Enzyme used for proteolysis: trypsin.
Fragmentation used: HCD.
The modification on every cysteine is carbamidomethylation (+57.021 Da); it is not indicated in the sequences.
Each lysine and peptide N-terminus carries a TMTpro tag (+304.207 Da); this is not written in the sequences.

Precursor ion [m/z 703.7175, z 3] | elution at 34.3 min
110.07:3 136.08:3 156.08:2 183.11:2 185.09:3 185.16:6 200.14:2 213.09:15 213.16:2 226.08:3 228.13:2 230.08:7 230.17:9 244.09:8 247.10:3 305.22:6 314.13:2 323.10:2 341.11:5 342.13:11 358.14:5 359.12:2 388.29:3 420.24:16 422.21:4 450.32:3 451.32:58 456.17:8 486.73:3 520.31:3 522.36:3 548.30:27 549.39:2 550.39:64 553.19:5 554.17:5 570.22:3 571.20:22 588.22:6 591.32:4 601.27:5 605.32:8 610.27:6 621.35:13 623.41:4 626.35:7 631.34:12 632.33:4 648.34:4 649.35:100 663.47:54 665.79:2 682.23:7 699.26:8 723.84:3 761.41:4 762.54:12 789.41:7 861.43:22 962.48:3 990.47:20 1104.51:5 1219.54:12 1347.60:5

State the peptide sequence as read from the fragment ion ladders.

Precursor neutral mass is 2108.131 Da (m/z 703.7175, charge state 3+).

y ladder (C-terminus first), start = water + proton (19.018):
y1 451.32: +432.30 = K(+304.21)
y2 550.39: +99.07 = V
y3 663.47: +113.08 = L/I
y4 762.54: +99.07 = V
From the final y ion to the full peptide (MH+): 1346.60 = residues not identified by this step

The b-ion series, read from the N-terminus, with a start of 1.007 (one proton):
b1 420.24: +419.23 = D with the terminal +304.21
b2 548.30: +128.06 = Q
b3 649.35: +101.05 = T
b5 861.43: +212.08 = a gap (could be D + P, in either order)
b6 990.47: +129.04 = E
b7 1104.51: +114.04 = N
b8 1219.54: +115.03 = D
b9 1347.60: +128.06 = Q

What the steps support is DQT[gap 212.08]ENDQVLVK; they leave the rest open. Each L may be isoleucine.

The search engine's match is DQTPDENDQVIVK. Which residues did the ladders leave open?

PD accounts for the 212.08 gap (calc. 212.080).
The peptide's calculated mass is 2108.125 Da.

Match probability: 99%
What each peak is: y1 at 451.32; y2 at 550.39; y3 at 663.47; y4 at 762.54; b1 at 420.24; b2 at 548.30; b3 at 649.35; b5 at 861.43; b6 at 990.47; b7 at 1104.51; b8 at 1219.54; b9 at 1347.60; b3-H2O at 631.34; a2 at 520.31; a3 at 621.35; a6 at 962.48; internal-PD-CO at 185.09; internal-VI-CO at 185.16; internal-QV-CO at 200.14; internal-PD at 213.09; internal-VI at 213.16; internal-EN-H2O at 226.08; internal-QV at 228.13; internal-ND at 230.08; internal-EN at 244.09; internal-TPD at 314.13; internal-DEN-H2O at 341.11; internal-PDE at 342.13; internal-NDQ at 358.14; internal-DEN at 359.12; internal-PDEN at 456.17; internal-PDEND at 571.20; internal-PDENDQ at 699.26; cleaved tag at 305.22